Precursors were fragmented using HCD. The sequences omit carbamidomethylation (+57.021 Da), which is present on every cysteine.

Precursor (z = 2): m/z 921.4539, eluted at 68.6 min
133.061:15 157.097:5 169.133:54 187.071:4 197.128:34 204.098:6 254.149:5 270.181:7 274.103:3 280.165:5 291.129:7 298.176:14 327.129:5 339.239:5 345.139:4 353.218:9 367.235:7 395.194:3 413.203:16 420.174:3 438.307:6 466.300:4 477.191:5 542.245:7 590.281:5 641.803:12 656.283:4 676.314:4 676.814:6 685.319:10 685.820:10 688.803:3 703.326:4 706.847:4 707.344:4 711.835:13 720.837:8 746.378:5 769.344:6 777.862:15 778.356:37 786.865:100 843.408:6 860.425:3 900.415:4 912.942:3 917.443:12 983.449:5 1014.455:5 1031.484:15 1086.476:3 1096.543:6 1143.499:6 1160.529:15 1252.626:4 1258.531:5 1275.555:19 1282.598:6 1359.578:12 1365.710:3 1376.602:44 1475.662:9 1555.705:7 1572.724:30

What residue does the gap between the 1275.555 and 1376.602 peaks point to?
Difference 101.047, in line with threonine (T) (residue mass 101.048).

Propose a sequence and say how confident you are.
  VGIPVTDENGNRLGESAN (confident)

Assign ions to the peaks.
133.06 y1; 157.10 b2; 169.13 internal PV-28; 187.07 y2-17; 197.13 internal PV; 204.10 y2; 270.18 b3; 274.10 y3-17; 280.17 internal PVT-18; 291.13 y3; 298.18 internal PVT; 339.24 a4; 345.14 internal GESA; 367.24 b4; 413.20 internal PVTD; 420.17 y4; 438.31 a5; 466.30 b5; 477.19 y5; 542.25 internal PVTDE; 590.28 y6; 656.28 internal PVTDEN; 688.80 y13^2; 746.38 y7; 777.86 y15-18^2; 778.36 y15-17^2; 786.87 y15^2; 843.41 y16^2; 860.43 y8; 900.42 y9-17; 912.94 parent-17^2; 917.44 y9; 1014.46 y10-17; 1031.48 y10; 1143.50 y11-17; 1160.53 y11; 1252.63 b12; 1258.53 y12-17; 1275.56 y12; 1359.58 y13-17; 1365.71 b13; 1376.60 y13; 1475.66 y14; 1555.71 y15-17; 1572.72 y15

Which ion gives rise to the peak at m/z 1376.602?
The identity of the m/z 1376.602 peak is y13: the last 13 residues (TDENGNRLGESAN), charge 1+.

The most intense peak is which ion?
The peak at m/z 786.865 is assigned to y15^2, which represents the last 15 residues (PVTDENGNRLGESAN), charge 2+.

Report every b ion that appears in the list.
b2, b3, b4, b5, b12 and b13.

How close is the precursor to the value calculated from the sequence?
Calculated m/z 921.4530 implies an error of +0.9 ppm.